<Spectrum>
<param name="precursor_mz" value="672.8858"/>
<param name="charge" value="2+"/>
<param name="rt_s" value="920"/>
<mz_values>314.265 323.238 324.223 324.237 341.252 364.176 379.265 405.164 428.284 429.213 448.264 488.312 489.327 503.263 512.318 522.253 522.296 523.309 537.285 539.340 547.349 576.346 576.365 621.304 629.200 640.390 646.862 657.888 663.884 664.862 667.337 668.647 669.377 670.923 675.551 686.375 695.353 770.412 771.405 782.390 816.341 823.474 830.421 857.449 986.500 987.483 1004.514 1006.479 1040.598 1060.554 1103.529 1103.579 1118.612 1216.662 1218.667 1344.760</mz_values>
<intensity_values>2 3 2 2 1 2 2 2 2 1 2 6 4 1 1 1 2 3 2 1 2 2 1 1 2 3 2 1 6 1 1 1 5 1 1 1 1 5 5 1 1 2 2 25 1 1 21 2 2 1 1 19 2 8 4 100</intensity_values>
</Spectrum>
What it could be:
* KLVFSTFSLFR: very strong, 99%
Formula: C66H101N15O15
Theoretical neutral mass: 1343.7602 Da
Matched intensity: 74%
Backbone bonds with an ion: 7 of 10
Organism: Mus musculus
Precursor neutral mass: 1343.757 Da
Residues whose order the peaks leave open: S8-R11
Annotated peaks: 323.238 b3-H2O+ | 324.223 b3-NH3+ | 341.252 b3+ | 488.312 b4+ | 522.296 y4+ | 663.884 parent-H2O++ | 669.377 y5+ | 770.412 y6+ | 823.474 b7+ | 857.449 y7+ | 986.500 y8-H2O+ | 987.483 y8-NH3+ | 1004.514 y8+ | 1103.579 y9+ | 1216.662 y10+ | 1344.760 parent+

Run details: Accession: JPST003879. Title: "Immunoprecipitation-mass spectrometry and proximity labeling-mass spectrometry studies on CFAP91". Species of origin: Mus musculus. Experimental condition: method: nanoLC-MS/MS, timsTOF Pro. Peptides were generated by digestion with trypsin.